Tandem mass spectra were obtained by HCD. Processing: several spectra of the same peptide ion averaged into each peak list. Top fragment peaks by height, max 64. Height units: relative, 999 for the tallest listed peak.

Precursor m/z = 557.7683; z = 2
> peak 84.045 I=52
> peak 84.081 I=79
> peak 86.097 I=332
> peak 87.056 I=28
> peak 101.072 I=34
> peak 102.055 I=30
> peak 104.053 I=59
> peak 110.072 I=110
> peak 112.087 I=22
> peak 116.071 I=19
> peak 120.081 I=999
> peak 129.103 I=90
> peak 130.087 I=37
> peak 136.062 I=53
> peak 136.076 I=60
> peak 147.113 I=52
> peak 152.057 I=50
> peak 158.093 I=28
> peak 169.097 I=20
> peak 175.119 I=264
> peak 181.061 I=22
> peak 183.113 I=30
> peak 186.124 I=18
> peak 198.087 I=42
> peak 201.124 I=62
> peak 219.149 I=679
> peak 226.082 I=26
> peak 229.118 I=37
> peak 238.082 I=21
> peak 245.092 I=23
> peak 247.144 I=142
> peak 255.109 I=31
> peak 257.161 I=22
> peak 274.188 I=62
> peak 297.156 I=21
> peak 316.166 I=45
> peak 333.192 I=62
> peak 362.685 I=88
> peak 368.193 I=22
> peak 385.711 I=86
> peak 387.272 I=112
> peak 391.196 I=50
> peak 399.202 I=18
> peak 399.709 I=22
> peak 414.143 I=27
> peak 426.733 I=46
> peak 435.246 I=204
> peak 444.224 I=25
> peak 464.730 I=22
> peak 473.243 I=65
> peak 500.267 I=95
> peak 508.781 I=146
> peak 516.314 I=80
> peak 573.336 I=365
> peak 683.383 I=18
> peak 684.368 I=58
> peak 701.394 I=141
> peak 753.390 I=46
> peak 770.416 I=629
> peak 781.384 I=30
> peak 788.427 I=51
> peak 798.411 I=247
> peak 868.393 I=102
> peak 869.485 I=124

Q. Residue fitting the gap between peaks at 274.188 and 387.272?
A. The distance between the peaks is 113.084, which fits the residue mass of leucine or isoleucine (L/I), 113.084.

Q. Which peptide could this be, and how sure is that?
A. FVS[Phospho]QGELVR, probability 99%

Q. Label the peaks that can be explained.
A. y1+ at 175.12 | y2+ at 274.19 | y3+ at 387.27 | y4+ at 516.31 | y5+ at 573.34 | y6+ at 701.39 | y7+ at 868.39 | b2+ at 247.14 | b3+ at 414.14 | y1-NH3+ at 158.09 | y2-NH3+ at 257.16 | y6-H2O+ at 683.38 | y6-NH3+ at 684.37 | y7-H3PO4+ at 770.42 | y7-H3PO4++ at 385.71 | y8-H3PO4+ at 869.49 | y8-H3PO4++ at 435.25 | b3-H3PO4+ at 316.17 | b4-H3PO4+ at 444.22 | a2+ at 219.15 | prec-H3PO4++ at 508.78 | imm(E-H2O) at 84.05 | imm(L/I) at 86.10 | imm(Q) at 101.07 | imm(E) at 102.06 | imm(R-NH3) at 112.09 | imm(F) at 120.08